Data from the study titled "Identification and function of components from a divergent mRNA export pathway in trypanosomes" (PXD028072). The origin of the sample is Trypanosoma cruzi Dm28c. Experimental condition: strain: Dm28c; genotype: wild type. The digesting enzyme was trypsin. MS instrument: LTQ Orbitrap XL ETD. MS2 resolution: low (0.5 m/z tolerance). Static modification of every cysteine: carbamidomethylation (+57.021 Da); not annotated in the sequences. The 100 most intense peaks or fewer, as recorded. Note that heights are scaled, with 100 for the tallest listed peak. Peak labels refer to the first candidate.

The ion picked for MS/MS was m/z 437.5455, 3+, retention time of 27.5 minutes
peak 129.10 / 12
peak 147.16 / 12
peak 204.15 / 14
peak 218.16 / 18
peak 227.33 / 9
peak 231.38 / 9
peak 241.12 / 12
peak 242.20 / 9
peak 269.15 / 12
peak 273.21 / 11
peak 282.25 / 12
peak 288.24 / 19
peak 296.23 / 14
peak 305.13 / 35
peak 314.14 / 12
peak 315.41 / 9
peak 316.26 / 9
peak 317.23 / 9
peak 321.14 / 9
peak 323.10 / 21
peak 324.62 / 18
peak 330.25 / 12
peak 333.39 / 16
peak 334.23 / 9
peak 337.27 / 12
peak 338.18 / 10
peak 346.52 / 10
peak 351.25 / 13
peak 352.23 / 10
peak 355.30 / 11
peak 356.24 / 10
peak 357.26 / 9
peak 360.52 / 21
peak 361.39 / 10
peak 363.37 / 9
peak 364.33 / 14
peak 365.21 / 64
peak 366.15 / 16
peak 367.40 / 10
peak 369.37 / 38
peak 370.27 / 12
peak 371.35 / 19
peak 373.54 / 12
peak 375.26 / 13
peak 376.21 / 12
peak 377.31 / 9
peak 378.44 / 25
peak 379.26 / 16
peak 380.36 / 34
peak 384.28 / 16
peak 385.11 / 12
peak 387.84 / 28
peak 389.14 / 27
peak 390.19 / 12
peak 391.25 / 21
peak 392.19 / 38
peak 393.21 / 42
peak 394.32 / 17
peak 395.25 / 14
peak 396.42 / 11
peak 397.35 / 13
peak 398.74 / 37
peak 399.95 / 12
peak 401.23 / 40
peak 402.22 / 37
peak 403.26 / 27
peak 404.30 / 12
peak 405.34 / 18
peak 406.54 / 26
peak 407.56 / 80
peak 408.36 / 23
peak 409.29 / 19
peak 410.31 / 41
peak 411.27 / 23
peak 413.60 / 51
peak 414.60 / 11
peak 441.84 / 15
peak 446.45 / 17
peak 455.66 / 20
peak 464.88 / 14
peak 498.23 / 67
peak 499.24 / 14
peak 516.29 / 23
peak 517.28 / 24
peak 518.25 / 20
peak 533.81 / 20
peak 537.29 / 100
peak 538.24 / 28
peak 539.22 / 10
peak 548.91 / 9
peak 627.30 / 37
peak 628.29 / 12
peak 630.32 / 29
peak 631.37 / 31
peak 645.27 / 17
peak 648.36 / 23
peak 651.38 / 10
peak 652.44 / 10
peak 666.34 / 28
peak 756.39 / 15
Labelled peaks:
147.16  y1
218.16  y2
365.21  y3
537.29  y5
666.34  y6
516.29  b4
645.27  b5
323.10  b5^2
387.84  b6^2
498.23  b4-H2O
269.15  y5^2 or b2-NH3
366.15  y3 13C
499.24  b4-H2O 13C
538.24  y5 13C
Likeliest peptide: ERTEEETAFAK - 98%
Modifications: none
Molecular formula: C55H87N15O22
Matched intensity: 22%
From protein: Cytochrome c oxidase subunit IV (TCDM_05015, V5BF65)
Residues whose order the peaks leave open: E1-E4, T7-A8